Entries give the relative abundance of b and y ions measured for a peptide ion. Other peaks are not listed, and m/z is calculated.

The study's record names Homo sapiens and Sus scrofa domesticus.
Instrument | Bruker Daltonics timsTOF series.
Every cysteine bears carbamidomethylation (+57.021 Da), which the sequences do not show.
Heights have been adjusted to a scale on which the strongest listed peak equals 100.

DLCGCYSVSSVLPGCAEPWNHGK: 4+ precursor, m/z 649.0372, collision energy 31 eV
1. 341.193(42.0%) y3
2. 389.149(87.5%) b3
3. 446.170(52.7%) b4
4. 455.236(8.0%) y4
5. 606.201(54.4%) b5
6. 626.780(100.0%) y11++
7. 683.322(66.1%) y12++
8. 738.368(61.6%) y6
9. 776.372(83.1%) y14++
10. 819.888(58.1%) y15++
11. 856.296(71.4%) b7
12. 867.411(48.2%) y7
13. 912.939(45.5%) y17++
14. 938.448(50.9%) y8
15. 955.365(49.1%) b8
16. 1155.500(48.2%) y10
17. 1252.553(21.4%) y11

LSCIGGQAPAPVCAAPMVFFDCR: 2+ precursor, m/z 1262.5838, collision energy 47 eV
1. 597.245(91.7%) y4
2. 716.340(100.0%) b7
3. 744.313(78.3%) y5
4. 787.377(83.3%) b8
5. 955.467(56.7%) b10
6. 1071.475(38.3%) y8
7. 1142.512(41.7%) y9
8. 1213.549(36.7%) y10

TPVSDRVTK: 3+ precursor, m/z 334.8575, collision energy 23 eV
1. 248.160(32.2%) y2
2. 298.176(29.1%) b3
3. 328.672(36.0%) b6++
4. 347.229(23.3%) y3
5. 353.198(39.9%) y6++
6. 402.732(32.2%) y7++
7. 451.259(26.4%) y8++
8. 503.330(52.0%) y4
9. 618.357(23.6%) y5
10. 705.389(100.0%) y6
11. 755.405(19.4%) b7
12. 804.457(21.3%) y7

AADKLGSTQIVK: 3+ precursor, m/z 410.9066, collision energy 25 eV
1. 322.174(31.2%) b7++
2. 359.265(44.9%) y3
3. 487.306(98.1%) y9++
4. 487.324(34.9%) y4
5. 556.309(67.0%) b6
6. 580.338(78.0%) y11++
7. 588.372(17.4%) y5
8. 643.341(19.3%) b7
9. 675.404(46.8%) y6
10. 732.425(88.1%) y7
11. 845.509(100.0%) y8

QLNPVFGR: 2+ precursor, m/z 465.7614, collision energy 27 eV
1. 379.209(39.2%) y3
2. 478.277(100.0%) y4
3. 575.330(53.6%) y5
4. 689.373(52.0%) y6
5. 802.457(45.6%) y7

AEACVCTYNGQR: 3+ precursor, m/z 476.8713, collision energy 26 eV
1. 360.199(69.7%) y3
2. 474.242(79.0%) y4
3. 531.223(100.0%) b5
4. 637.305(92.1%) y5
5. 691.254(79.0%) b6
6. 738.353(73.7%) y6
7. 792.302(55.3%) b7
8. 898.384(68.4%) y7

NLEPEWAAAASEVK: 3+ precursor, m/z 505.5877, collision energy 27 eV
1. 228.134(44.6%) b2
2. 357.177(100.0%) b3
3. 375.224(98.9%) y3
4. 462.256(34.8%) y4
5. 533.293(43.5%) y5
6. 583.272(44.6%) b5
7. 604.330(92.4%) y6
8. 675.367(58.7%) y7
9. 746.404(34.8%) y8
10. 769.352(72.8%) b6
11. 840.389(20.7%) b7
12. 911.426(73.9%) b8
13. 932.484(44.6%) y9
14. 1061.526(57.6%) y10